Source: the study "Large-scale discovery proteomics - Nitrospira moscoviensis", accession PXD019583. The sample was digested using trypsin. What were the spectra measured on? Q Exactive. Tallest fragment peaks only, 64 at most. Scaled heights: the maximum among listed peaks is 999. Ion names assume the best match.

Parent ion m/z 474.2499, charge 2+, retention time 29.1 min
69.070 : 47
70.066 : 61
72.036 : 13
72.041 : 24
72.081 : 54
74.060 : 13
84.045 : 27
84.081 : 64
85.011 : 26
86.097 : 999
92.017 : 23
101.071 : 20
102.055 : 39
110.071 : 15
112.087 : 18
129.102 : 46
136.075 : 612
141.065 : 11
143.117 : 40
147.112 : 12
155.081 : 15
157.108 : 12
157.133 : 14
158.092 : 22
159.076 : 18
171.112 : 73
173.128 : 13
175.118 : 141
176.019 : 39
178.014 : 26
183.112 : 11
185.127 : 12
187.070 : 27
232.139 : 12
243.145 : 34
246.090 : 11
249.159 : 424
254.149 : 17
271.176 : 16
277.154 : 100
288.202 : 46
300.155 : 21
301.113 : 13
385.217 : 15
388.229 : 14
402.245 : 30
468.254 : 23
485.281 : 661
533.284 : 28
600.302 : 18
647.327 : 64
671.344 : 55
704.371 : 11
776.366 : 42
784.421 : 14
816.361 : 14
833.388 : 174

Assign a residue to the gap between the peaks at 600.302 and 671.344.
The step is 71.042; alanine (A) has residue mass 71.037 and matches it.

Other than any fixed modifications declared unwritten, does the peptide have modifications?
No, nothing to report.

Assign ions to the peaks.
- 175.118: y1 +R
- 232.139: y2 +G
- 388.229: y4 +GV
- 485.281: y5 +P
- 243.145: y5²⁺
- 600.302: y6 +D
- 671.344: y7 +A
- 784.421: y8 +L
- 277.154: b2 +YL
- 157.108: y1-H2O
- 158.092: y1-NH3
- 468.254: y5-NH3
- 249.159: a2
- 155.081: int PG
- 157.133: int LA-CO
- 159.076: int AD-CO
- 185.127: int LA
- 187.070: int AD
- 254.149: int PGV
- 70.066: P immonium
- 72.081: V immonium
- 86.097: L/I immonium
- 112.087: R-NH3 immonium
- 136.075: Y immonium

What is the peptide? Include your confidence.
YLADPGVGR
Confidence: 0.99
Probable co-eluting peptide: IGENMNIR/2 at m/z 473.74, with b2 171.112, y2 288.202, b3 300.155, y3 402.245, y4 533.284, y5 647.327, y6 776.366, y7 833.388